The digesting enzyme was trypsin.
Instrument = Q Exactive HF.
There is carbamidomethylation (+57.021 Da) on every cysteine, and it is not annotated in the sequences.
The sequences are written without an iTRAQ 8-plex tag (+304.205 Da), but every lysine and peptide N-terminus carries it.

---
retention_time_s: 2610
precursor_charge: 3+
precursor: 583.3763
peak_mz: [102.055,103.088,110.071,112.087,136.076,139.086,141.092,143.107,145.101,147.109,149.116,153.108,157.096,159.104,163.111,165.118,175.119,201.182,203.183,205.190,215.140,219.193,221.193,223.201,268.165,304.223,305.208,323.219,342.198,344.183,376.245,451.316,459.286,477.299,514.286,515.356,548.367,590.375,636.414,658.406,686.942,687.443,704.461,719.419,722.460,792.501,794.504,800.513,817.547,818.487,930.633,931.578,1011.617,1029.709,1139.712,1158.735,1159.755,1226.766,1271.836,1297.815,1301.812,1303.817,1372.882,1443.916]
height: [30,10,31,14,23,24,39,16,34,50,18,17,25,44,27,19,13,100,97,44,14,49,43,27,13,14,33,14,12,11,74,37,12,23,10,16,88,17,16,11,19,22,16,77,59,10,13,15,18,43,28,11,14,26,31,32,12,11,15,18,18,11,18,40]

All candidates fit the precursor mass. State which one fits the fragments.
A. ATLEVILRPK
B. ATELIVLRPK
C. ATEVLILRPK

A
The b and y ions that match come to 19 for A, 15 for B and 14 for C.

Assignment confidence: 99%
Annotation: 451.316 is y1, 548.367 is y2, 704.461 is y3, 817.547 is y4, 930.633 is y5, 1029.709 is y6, 515.356 is y6(2+), 1158.735 is y7, 1271.836 is y8, 636.414 is y8(2+), 1372.882 is y9, 686.942 is y9(2+), 376.245 is b1, 477.299 is b2, 590.375 is b3, 719.419 is b4, 818.487 is b5, 931.578 is b6, 1297.815 is b9, 687.443 is y3-NH3, 800.513 is y4-NH3, 459.286 is b2-H2O, 342.198 is internal LEV, 102.055 is Imm-E, 112.087 is Imm-R-NH3